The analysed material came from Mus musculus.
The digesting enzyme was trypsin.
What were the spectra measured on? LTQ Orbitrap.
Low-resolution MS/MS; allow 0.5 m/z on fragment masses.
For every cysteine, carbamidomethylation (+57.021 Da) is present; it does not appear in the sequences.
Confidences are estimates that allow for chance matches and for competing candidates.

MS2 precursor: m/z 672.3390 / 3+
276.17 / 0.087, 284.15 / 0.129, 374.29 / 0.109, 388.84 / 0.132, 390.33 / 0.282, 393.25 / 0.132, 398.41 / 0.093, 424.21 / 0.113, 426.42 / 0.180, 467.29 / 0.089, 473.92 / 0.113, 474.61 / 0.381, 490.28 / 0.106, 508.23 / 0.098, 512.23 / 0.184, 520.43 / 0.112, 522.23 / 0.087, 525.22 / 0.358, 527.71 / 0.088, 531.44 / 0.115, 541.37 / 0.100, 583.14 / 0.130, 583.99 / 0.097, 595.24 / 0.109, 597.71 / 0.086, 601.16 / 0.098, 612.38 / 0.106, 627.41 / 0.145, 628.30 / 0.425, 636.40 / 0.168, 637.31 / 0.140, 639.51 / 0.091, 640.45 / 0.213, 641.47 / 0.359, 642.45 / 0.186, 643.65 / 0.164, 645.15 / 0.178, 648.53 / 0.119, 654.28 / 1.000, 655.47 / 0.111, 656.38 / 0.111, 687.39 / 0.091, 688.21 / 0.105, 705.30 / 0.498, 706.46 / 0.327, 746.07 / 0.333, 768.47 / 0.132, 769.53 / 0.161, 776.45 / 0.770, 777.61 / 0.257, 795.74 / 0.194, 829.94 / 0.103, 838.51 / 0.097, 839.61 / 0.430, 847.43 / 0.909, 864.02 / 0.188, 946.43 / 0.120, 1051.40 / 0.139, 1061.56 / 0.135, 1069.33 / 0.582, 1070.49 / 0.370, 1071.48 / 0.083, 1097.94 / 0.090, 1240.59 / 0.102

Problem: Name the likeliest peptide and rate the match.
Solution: (pyro)-QVKSVDQGEDVAAGKQSSAK
Estimated confidence: 0.99
Other contenders: none close

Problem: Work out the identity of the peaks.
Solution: [(847.43, "y9"), (776.45, "y8"), (1069.33, "b10"), (705.30, "y7"), (1070.49, "b10 13C"), (525.22, "b5"), (746.07, "y15^2+"), (777.61, "y8 13C"), (640.45, "b6"), (795.74, "y16^2+"), (1061.56, "y11"), (388.84, "y8^2+"), (768.47, "b7"), (946.43, "y10"), (648.53, "y6"), (531.44, "y11^2+"), (473.92, "y10^2+"), (424.21, "y9^2+"), (520.43, "y5"), (688.21, "y14^2+ or y7-NH3"), (508.23, "b5-NH3"), (687.39, "y7-H2O")]